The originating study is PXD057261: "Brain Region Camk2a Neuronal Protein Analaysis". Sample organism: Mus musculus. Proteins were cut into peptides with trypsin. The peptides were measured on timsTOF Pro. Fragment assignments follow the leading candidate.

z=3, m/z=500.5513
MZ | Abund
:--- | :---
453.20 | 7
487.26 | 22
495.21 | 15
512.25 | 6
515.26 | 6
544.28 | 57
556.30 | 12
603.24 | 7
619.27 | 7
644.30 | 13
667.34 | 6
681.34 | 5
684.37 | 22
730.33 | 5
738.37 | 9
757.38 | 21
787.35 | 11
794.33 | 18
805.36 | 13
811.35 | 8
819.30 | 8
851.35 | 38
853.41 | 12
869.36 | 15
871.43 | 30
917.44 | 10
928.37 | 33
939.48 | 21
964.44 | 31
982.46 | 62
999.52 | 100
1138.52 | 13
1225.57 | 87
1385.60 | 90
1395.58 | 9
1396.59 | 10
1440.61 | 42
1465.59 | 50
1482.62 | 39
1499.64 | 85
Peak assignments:
487.26 y4
544.28 y5 +G
681.34 y6 +H
738.37 y7 +G
512.25 y9++ +RE
1138.52 y10 +D
1225.57 y11 +S
1385.60 y12 +C[Carbamidomethyl]
819.30 b7
1499.64 precursor
Top hit: NC[Carbamidomethyl]SDREGHGPNTR
Chance of being right: 0.99
Molecular formula: C56H90N24O23S
Intensity explained: 36%
Bond coverage: 8 of 12
Protein: Ataxin-2 (Atxn2, O70305)
Location: 446-458
Residues the ladder does not order: R5-E6, P10-R13